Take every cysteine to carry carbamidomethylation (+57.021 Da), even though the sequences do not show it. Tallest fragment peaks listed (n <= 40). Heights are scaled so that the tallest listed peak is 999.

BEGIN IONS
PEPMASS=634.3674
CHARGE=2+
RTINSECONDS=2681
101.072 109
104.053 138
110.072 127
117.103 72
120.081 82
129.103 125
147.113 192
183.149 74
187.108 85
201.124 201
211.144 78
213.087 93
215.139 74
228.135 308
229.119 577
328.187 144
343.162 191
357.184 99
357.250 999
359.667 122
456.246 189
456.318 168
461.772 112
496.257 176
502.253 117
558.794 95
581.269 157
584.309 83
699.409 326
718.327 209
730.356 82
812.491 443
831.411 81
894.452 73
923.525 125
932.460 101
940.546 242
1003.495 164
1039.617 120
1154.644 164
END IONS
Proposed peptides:
  IDVQINEVPLK | 99%
Modified residues: none | Theoretical neutral mass: 1266.7184 Da | Intensity explained: 70% | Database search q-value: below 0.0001 | From protein: Branched-chain alpha-keto acid dehydrogenase (GPY51_15780, A0A6L9JUI7) | Location: 7-17 | Organism: Photorhabdus laumondii | Order not fixed by the main ion series: N6-E7, P9-L10
Peak annotations:
- 101.072: immonium Q
- 129.103: y_1-18
- 147.113: y_1
- 183.149: internal PL-28
- 201.124: a_2
- 211.144: internal PL
- 228.135: internal VQ
- 229.119: b_2
- 328.187: b_3
- 343.162: internal DVQ
- 357.250: y_3
- 456.246: b_4
- 456.318: y_4
- 461.772: y_8-18^2
- 699.409: y_6
- 812.491: y_7
- 894.452: b_8-17
- 923.525: y_8-17
- 940.546: y_8
- 1039.617: y_9
- 1154.644: y_10
Probable second peptide in the scan: KHFESTPDTMEIIATIHGEGYR, charge 4, m/z 633.81; its peaks: y_5 581.269, y_6 718.327, b_6 730.356, y_7 831.411, y_8 932.460, y_9 1003.495

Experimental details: Origin (species): Photorhabdus laumondii. The digest was prepared with trypsin. For these measurements the instrument was Q Exactive.